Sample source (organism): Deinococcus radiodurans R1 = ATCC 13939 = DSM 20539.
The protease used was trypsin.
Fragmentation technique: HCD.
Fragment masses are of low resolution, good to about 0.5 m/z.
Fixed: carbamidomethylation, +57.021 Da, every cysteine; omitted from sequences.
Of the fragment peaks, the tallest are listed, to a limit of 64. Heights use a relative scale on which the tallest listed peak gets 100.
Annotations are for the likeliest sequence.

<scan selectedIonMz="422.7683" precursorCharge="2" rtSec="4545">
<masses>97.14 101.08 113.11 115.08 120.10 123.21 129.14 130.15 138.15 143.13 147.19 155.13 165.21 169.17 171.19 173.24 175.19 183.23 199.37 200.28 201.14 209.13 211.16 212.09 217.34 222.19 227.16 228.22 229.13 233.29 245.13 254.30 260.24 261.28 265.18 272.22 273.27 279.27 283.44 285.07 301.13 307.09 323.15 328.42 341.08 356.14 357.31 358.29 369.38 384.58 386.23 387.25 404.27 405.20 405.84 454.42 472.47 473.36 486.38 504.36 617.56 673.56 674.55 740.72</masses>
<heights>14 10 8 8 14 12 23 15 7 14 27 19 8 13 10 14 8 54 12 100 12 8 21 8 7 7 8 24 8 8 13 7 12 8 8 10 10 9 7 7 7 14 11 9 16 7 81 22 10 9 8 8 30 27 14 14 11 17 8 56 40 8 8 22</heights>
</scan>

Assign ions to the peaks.
y1 at 147.19, y2 at 260.24, y3 at 357.31, y4 at 504.36, y5 at 617.56, b2 at 228.22, y1-H2O at 129.14, b2-NH3 at 211.16, a2 at 200.28, F immonium at 120.10, y3 iso1 at 358.29

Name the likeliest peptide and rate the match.
NLLFPIK - very strong

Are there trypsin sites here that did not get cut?
No site was missed.

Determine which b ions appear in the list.
b2.